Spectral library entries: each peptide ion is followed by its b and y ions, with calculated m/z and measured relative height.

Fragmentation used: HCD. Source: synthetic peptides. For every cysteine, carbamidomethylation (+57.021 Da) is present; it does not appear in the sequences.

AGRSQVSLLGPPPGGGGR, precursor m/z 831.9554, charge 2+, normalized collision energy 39
129.066 15 b2
175.119 65 y1
285.167 32 b3
372.199 17 b4
500.258 35 y6
597.310 34 y7
686.358 13 b7
694.363 59 y8
751.385 78 y9
799.442 32 b8
864.469 43 y10
912.526 26 b9
969.548 100 b10
977.553 20 y11
1064.585 54 y12
1291.712 13 y14
1378.744 25 y15
1488.792 14 b17

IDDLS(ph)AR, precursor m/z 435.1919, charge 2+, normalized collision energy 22
175.119 7 y1
229.118 49 b2
246.156 10 y2
344.145 15 b3
378.650 1 y6^2
413.154 11 y3
526.238 9 y4
641.265 64 y5
756.292 100 y6

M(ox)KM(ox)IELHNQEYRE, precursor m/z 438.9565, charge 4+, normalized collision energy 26
148.060 78 y1
212.090 6 b3^2
234.116 3 y3^2
276.138 27 b2
304.162 23 y2
333.153 7 b5^2
419.688 5 y6^2
458.225 4 b7^2
467.225 100 y3
488.218 27 y7^2
535.922 16 b12^3
536.257 42 b4
544.760 64 y8^2
579.276 15 b9^2
596.267 28 y4
609.281 40 y9^2
643.797 3 b10^2
665.823 12 y10^2
724.326 8 y5
739.341 4 y11^2
838.369 17 y6

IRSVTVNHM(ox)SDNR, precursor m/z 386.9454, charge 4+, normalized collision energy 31
175.119 11 y1
270.192 24 b2
279.174 8 b5^2
289.162 100 y2
357.224 55 b3
388.161 32 y6^2
404.189 10 y3
445.183 45 y7^2
456.293 58 b4
477.897 2 y12^3
491.221 37 y4
494.717 22 y8^2
545.241 13 y9^2
557.341 28 b5
638.256 33 y5
775.315 9 y6
889.358 10 y7

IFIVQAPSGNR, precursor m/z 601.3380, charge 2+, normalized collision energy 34
175.119 15 y1
261.160 94 b2
265.638 3 y5^2
289.162 2 y2
346.183 2 y3
374.244 24 b3
473.312 3 b4
530.268 59 y5
601.305 100 y6
729.364 62 y7
828.432 73 y8
941.516 41 y9
1088.585 8 y10

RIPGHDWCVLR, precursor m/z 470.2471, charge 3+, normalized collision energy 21
175.119 13 y1
270.192 8 b2
274.155 2 y4^2
281.166 58 b5^2
288.203 6 y2
338.680 100 b6^2
367.194 6 y5^2
387.271 14 y3
424.267 24 b4
424.708 8 y6^2
431.720 34 b7^2
493.237 11 y7^2
511.735 16 b8^2
547.302 49 y4
561.269 7 b9^2
561.326 11 b5
570.274 16 y9^2
617.811 9 b10^2
626.816 3 y10^2
676.353 12 b6
733.381 43 y5
848.408 49 y6
1042.489 2 y8

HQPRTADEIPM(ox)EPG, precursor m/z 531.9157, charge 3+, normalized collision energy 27
173.092 100 y2
266.125 16 b2
302.135 3 y3
403.699 2 b7^2
468.220 15 b8^2
524.762 46 b9^2
546.223 3 y5
573.289 10 b10^2
646.806 28 b11^2
711.328 43 b12^2
806.390 3 b7
935.433 9 b8
1048.517 34 b9

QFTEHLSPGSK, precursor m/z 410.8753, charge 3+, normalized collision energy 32
147.113 24 y1
194.613 13 y4^2
234.145 24 y2
276.134 1 b2
291.166 28 y3
363.201 58 y7^2
388.219 100 y4
422.203 1 b7^2
427.722 6 y8^2
475.251 61 y5
478.246 24 y9^2
551.780 4 y10^2
588.335 37 y6
643.283 1 b5
725.394 16 y7
854.437 2 y8

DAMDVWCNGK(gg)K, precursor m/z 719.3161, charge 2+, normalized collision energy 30
147.113 2 y1
187.071 28 b2
318.112 20 b3
389.251 9 y2
433.139 69 b4
446.272 20 y3
453.716 6 y6^2
532.207 20 b5
560.315 25 y4
560.764 2 y8^2
626.284 7 y9^2
646.263 7 b10^2
718.286 7 b6
720.346 56 y5
878.317 2 b7
906.425 100 y6
1005.493 21 y7
1120.520 26 y8
1251.561 4 y9

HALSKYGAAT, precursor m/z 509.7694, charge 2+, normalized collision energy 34
120.066 16 y1
191.103 11 y2
209.103 100 b2
322.187 15 b3
350.692 2 b6^2
379.203 4 b7^2
405.721 8 y8^2
409.219 9 b4
414.722 21 b8^2
441.240 14 y9^2
450.240 26 b9^2
482.225 5 y5
537.314 8 b5
610.320 7 y6
697.352 16 y7
700.378 3 b6
757.399 5 b7
810.436 42 y8
828.436 8 b8
881.473 28 y9
899.473 3 b9